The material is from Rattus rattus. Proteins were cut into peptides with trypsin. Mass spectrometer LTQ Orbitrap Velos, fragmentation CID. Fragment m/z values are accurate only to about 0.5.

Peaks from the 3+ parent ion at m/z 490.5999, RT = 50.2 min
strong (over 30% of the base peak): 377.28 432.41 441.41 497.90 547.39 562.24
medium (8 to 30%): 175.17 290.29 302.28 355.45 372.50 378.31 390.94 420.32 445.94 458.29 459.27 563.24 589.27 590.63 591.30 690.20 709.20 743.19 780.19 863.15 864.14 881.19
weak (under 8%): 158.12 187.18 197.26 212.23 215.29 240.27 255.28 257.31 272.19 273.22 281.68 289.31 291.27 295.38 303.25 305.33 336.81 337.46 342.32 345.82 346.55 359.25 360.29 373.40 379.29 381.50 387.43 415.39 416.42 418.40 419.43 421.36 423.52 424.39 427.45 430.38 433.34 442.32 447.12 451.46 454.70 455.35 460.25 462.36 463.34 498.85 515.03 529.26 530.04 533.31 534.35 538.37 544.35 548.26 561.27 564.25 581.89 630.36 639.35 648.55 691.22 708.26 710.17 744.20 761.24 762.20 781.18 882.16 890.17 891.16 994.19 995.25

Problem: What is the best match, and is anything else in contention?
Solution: (itraq8)-DAAFATLVSDR (0.99)

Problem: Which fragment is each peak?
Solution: y1-NH3 (158.12); y1 (175.17); y2 (290.29); y5^2+ (295.38); y6^2+ (345.82); y3 (377.28); y3 isotope (378.31); b5^2+ (390.94); b1 (420.32); b1 isotope (421.36); b6-H2O^2+ (432.41); b6^2+ (441.41); y8^2+ (454.70); y4-H2O (458.29); a2 (463.34); b7^2+ (497.90); b8^2+ (547.39); b3 (562.24); b3 isotope (563.24); y5 (589.27); b9^2+ (590.63); y6 (690.20); b4 (709.20); b4 isotope (710.17); y7 (761.24); y7 isotope (762.20); b5 (780.19); b5 isotope (781.18); b6 (881.19); b6 isotope (882.16)

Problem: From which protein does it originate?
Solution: Nuclear pore complex protein Nup85 (Nup85, Q4QQS8, Rattus norvegicus), residues 495 to 505 (shared; other genes: 1).

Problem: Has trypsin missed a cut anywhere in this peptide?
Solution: Zero missed sites.

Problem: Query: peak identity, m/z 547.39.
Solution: The identity of the m/z 547.39 peak is b8^2+: the first 8 residues (DAAFATLV), charge 2+.

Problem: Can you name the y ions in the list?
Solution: y1, y2, y3, y5, y6, y7 and y8.